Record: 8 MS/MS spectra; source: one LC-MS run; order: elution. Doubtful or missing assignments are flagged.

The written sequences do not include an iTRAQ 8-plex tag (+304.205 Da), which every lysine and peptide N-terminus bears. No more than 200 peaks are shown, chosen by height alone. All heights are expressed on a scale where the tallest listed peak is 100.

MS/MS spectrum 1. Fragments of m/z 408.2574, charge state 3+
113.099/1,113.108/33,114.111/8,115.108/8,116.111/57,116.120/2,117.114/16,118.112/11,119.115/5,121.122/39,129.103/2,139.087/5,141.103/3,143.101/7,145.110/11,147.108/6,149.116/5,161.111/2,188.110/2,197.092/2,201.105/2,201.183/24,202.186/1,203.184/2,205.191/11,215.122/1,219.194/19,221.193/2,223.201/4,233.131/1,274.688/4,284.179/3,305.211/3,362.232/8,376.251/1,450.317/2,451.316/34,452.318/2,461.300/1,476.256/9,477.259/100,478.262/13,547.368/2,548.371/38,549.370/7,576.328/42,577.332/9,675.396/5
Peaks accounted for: none made
Leading candidate: no confident match

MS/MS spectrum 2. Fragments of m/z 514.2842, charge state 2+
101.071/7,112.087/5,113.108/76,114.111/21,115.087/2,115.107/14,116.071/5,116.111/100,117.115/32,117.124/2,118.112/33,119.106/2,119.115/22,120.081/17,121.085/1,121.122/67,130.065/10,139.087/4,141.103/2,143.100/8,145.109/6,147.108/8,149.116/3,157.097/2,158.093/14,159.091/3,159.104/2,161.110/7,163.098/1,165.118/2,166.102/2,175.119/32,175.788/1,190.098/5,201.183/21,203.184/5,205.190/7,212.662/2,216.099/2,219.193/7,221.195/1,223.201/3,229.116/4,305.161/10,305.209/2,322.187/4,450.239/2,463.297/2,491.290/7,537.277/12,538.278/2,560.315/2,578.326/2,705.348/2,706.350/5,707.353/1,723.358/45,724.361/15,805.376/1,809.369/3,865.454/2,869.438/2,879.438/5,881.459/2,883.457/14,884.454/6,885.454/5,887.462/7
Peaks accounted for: none made
Leading candidate: none found

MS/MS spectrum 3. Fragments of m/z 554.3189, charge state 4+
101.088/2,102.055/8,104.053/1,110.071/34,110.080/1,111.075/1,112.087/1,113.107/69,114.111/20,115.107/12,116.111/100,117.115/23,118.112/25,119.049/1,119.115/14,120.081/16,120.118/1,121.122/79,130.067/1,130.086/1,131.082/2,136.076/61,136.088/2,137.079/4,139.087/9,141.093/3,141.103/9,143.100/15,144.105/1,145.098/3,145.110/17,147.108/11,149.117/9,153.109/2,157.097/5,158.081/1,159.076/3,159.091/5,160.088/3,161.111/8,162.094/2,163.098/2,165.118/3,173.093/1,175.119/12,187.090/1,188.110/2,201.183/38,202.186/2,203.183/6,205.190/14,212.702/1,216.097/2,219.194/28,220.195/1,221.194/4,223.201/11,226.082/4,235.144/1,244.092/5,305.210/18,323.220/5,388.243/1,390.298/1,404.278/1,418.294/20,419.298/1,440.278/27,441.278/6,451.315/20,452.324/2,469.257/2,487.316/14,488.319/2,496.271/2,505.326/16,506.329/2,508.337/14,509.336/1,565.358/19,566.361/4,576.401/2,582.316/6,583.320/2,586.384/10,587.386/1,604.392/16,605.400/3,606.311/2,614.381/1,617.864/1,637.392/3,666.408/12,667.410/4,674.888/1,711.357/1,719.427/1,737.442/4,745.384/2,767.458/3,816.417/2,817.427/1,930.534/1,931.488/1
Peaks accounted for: none made
Leading candidate: unidentified

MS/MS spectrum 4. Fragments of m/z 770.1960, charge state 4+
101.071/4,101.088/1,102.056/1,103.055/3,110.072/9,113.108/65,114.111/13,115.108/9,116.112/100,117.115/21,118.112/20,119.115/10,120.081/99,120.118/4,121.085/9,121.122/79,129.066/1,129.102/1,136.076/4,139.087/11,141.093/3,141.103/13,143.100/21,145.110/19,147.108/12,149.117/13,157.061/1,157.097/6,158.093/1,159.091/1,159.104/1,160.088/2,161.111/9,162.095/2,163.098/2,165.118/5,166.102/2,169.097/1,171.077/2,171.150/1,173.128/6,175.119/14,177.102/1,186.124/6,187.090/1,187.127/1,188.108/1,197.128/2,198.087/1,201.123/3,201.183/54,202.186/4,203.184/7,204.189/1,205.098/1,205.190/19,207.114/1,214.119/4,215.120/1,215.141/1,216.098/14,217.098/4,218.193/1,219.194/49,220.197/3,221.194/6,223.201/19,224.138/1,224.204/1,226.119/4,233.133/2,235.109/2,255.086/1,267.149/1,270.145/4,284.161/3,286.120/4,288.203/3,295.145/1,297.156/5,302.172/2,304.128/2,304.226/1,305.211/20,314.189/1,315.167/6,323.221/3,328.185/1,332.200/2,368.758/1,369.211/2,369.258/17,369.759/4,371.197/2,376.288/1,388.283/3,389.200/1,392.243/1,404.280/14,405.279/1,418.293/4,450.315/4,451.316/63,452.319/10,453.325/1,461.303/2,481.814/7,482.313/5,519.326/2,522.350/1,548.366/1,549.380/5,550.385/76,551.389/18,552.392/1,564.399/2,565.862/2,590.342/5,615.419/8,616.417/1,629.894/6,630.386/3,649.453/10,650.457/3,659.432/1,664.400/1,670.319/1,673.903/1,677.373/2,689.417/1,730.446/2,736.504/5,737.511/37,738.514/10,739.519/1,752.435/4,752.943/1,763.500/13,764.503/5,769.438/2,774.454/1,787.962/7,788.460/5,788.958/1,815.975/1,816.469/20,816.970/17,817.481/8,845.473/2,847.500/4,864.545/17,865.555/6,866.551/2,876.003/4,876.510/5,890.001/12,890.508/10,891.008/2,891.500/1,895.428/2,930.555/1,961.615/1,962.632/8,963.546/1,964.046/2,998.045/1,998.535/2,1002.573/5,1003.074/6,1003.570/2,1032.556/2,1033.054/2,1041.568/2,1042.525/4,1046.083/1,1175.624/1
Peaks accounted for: none made
Leading candidate: unidentified
A peptide near this m/z would explain some peaks: VGEVQITKDDTLLLR (3+, m/z 770.13): 175.12 = y1, 288.20 = y2, 461.30 = b2, 590.34 = b3, 615.42 = y5, 689.42 = b4, 730.45 = y6, 845.47 = y7, 930.56 = b6

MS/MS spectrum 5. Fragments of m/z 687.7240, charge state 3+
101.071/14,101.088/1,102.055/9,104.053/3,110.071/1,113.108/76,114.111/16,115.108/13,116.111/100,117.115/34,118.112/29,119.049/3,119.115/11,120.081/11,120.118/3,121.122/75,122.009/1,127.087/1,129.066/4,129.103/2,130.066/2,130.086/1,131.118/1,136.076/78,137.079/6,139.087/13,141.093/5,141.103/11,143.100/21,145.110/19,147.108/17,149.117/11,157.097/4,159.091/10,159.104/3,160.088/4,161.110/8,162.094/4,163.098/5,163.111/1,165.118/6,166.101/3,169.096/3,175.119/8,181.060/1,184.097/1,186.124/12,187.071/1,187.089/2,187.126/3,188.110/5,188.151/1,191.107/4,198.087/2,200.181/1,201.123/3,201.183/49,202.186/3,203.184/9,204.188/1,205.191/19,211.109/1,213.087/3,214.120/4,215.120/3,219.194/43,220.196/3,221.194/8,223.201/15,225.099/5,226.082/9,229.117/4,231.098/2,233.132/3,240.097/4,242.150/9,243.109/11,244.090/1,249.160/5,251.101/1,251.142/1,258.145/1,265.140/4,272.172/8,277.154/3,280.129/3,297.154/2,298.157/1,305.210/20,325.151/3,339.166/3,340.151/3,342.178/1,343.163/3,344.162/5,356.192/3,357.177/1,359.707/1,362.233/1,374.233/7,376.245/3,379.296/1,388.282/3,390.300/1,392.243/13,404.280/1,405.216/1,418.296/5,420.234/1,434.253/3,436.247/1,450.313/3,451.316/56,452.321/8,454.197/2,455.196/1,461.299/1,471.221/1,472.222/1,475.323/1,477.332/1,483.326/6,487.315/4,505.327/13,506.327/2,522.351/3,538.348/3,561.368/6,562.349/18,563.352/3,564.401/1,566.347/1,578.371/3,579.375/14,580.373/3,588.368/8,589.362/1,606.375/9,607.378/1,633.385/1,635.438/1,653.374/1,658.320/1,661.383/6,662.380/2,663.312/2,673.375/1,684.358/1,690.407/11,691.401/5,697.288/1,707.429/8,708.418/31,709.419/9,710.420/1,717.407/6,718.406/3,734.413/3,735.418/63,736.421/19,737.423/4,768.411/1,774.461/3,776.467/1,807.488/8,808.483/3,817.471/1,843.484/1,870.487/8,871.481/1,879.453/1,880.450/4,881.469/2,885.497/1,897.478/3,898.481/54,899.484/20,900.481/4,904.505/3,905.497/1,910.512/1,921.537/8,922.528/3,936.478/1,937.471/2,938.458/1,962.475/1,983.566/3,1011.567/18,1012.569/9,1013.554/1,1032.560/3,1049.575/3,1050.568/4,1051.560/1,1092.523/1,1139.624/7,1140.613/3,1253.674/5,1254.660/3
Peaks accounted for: none made
Leading candidate: none found
A peptide near this m/z would explain some peaks: SLTEYLQNVEQK (3+, m/z 687.39): 451.32 = y1, 505.33 = b2, 579.38 = y2, 606.38 = b3, 708.42 = y3, 735.42 = b4, 807.49 = y4, 898.48 = b5, 921.54 = y5, 1011.57 = b6, 1139.62 = b7, 1253.67 = b8

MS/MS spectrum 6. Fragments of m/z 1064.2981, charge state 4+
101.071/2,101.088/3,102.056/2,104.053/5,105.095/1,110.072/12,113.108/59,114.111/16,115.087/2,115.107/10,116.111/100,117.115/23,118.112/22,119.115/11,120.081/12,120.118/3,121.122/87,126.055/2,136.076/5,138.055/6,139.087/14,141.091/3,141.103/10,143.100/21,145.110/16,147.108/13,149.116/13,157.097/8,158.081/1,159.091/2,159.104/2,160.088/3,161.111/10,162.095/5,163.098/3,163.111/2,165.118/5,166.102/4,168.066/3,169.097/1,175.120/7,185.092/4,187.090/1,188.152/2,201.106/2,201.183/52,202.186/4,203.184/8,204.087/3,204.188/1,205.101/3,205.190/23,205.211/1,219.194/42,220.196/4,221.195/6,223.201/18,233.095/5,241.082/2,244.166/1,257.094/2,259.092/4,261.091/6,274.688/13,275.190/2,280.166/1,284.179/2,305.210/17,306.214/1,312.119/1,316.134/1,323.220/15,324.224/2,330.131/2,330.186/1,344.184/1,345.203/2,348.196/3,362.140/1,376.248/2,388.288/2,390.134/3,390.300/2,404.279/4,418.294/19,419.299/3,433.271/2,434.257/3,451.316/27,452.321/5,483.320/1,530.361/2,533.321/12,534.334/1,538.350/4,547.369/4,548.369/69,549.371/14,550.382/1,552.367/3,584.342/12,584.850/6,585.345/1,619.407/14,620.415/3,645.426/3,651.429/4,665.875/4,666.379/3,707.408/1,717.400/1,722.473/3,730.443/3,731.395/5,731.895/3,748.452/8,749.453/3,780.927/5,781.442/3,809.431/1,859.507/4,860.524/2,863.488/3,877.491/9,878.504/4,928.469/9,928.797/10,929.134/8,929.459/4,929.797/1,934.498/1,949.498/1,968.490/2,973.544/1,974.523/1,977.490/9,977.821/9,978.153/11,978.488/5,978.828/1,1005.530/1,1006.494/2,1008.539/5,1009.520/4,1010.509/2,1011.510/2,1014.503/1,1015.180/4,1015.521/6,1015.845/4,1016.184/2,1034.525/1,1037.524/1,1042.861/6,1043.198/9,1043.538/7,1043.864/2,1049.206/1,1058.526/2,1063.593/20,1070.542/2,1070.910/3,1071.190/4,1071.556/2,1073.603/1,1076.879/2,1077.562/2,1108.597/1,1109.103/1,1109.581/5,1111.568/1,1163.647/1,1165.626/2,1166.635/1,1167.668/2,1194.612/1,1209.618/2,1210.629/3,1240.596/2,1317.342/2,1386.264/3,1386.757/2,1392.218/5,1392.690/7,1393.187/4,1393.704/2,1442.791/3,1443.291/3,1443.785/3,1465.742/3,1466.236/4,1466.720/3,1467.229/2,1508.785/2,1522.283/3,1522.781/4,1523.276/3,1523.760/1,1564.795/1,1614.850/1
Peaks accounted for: none made
Leading candidate: unassigned

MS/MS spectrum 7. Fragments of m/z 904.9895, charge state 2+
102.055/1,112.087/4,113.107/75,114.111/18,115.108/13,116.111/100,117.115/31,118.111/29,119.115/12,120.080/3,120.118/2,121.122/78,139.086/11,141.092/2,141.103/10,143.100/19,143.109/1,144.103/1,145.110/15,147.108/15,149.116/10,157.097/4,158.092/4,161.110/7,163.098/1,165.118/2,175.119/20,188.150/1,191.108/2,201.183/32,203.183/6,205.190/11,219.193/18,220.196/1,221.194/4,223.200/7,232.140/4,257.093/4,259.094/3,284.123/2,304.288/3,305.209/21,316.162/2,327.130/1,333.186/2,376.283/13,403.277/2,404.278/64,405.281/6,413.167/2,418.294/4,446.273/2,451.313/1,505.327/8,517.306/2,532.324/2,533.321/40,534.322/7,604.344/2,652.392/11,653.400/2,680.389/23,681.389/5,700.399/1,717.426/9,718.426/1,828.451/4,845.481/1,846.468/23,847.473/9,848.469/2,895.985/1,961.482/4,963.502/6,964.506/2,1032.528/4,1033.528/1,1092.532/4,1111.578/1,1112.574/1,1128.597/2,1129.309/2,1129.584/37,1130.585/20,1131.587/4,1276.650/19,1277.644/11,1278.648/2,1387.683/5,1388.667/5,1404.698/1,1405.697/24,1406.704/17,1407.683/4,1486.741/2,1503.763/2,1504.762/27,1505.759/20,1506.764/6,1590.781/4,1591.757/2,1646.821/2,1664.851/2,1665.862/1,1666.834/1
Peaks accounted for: none made
Leading candidate: no confident match

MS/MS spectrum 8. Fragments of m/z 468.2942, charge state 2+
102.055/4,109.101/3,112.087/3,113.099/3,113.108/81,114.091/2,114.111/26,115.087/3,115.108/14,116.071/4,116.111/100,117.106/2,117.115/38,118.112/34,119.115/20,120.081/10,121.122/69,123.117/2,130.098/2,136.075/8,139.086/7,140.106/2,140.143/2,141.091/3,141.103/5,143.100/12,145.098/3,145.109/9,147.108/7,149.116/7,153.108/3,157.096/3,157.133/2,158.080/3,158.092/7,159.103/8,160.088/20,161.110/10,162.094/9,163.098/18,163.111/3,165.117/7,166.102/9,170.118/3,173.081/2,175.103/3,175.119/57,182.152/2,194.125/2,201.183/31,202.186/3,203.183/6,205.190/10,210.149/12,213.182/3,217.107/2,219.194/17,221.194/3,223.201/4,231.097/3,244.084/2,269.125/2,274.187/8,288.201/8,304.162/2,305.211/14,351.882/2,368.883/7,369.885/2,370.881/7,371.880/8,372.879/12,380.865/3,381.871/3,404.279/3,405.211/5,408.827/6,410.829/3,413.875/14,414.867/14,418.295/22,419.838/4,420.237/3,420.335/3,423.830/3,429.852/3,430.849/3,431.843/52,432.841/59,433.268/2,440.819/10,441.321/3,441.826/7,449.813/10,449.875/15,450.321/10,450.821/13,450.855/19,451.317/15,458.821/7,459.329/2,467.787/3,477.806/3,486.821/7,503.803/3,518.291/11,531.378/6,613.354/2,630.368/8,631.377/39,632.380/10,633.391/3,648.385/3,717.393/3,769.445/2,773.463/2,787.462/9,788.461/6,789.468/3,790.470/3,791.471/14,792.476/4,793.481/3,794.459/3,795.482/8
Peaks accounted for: none made
Leading candidate: none found

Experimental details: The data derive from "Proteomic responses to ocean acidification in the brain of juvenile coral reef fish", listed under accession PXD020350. Species: Acanthochromis polyacanthus. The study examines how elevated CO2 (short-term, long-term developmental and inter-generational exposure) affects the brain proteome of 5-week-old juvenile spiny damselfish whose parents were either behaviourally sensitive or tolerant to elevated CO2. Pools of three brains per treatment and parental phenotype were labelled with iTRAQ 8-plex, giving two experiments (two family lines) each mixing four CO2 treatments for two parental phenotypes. Conditions of this sample: material: whole brain; time: juvenile, 5 weeks old; extract: protein, tryptic peptides, SCX fractionated; mixed channels: control and elevated CO2 (short-term, long-term, inter-generational) for sensitive and tolerant parental phenotypes. The proteins were cleaved with trypsin. Instrument | Q Exactive HF.